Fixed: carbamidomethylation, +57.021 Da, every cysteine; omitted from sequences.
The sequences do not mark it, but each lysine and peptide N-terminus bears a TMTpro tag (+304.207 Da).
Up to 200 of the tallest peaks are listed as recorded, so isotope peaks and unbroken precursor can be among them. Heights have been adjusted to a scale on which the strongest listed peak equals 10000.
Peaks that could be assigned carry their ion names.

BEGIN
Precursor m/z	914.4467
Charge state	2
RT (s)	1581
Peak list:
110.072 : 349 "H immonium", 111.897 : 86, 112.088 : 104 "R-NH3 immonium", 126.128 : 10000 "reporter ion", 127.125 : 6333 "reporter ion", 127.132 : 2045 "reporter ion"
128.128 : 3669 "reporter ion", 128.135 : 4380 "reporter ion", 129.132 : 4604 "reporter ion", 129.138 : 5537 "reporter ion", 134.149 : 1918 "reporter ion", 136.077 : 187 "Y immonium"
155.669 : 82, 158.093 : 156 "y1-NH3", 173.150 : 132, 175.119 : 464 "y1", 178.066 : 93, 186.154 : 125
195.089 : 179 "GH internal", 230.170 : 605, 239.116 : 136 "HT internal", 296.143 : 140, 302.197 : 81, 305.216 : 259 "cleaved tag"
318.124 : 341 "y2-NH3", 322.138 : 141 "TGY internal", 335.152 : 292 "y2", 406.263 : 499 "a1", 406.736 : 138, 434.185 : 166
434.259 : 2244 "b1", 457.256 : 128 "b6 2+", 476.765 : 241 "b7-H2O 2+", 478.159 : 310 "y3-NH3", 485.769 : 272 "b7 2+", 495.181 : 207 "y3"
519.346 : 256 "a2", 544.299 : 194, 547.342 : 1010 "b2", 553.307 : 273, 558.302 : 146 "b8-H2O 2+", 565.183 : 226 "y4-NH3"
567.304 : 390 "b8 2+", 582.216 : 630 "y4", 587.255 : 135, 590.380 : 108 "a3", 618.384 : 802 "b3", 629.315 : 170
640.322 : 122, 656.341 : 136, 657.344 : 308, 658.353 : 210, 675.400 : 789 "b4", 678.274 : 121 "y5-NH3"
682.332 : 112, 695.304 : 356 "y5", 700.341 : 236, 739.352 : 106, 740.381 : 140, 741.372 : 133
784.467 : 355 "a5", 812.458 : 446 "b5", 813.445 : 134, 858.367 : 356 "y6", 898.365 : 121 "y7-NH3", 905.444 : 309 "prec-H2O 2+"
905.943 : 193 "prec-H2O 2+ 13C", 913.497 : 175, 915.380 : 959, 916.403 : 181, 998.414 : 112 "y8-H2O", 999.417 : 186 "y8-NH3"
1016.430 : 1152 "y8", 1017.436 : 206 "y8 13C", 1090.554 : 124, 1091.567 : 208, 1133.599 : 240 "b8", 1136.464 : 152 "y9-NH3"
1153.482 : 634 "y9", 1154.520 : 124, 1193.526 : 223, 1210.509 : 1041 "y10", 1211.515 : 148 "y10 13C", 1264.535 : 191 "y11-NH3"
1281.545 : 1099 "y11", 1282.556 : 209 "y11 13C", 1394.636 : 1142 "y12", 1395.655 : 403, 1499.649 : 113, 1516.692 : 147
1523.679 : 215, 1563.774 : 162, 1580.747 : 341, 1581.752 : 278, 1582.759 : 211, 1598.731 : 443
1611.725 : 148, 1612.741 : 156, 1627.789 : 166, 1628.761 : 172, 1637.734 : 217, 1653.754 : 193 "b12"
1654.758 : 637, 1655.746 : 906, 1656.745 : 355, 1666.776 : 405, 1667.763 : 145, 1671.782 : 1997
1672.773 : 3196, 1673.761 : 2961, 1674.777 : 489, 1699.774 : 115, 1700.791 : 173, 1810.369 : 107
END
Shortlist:
#1 ELAGHTGYLSCCR, probability 0.99
Mods: only the fixed ones | Calculated mass: 1826.8728 Da | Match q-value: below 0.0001 | Source protein: Guanine nucleotide-binding protein G(I)/G(S)/G(T) subunit beta-1 (Gnb1, P62874) | Organism: Mus musculus | Measured neutral mass: 1826.879 Da

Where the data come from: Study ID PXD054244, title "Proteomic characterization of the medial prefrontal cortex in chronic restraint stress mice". Biological source: Mus musculus. Digestion: trypsin. The experiment used Orbitrap Fusion Lumos as its mass spectrometer.